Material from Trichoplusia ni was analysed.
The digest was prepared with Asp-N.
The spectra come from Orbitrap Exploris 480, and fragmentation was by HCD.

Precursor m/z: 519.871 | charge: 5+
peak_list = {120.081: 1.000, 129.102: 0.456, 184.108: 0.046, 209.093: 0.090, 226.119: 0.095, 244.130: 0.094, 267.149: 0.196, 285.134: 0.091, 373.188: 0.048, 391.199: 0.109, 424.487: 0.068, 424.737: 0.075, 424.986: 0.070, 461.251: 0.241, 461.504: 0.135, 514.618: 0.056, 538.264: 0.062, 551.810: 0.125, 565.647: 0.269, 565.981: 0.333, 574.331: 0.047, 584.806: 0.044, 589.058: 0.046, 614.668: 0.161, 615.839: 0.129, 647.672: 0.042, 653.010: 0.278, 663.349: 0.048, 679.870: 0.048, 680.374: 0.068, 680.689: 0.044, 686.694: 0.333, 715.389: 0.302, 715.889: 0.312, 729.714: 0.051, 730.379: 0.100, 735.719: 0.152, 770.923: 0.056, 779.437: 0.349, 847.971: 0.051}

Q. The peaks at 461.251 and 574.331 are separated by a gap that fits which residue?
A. Observed 113.080, residue mass 113.084, matched to leucine or isoleucine (L/I).

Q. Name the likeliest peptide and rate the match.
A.
#1 DKFFTDFHKAQQMRLQLSRGAA, 99%

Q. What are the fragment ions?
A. 461.25 is y5, 574.33 is y6 +L, 551.81 is y10^2, 615.84 is y11^2 +Q, 679.87 is y12^2 +Q, 715.39 is y13^2 +A, 779.44 is y14^2 +K, 847.97 is y15^2 +H, 565.65 is y15^3, 614.67 is y16^3 +F, 653.01 is y17^3 +D, 686.69 is y18^3 +T, 735.72 is y19^3 +F, 244.13 is b2 +DK, 391.20 is b3 +F, 538.26 is b4 +F, 770.92 is y14-NH3^2, 226.12 is b2-H2O, 373.19 is b3-H2O, 285.13 is int. FH, 120.08 is imm F, 565.98 is y15^3 iso1, 680.37 is y12^2 iso1, 715.89 is y13^2 iso1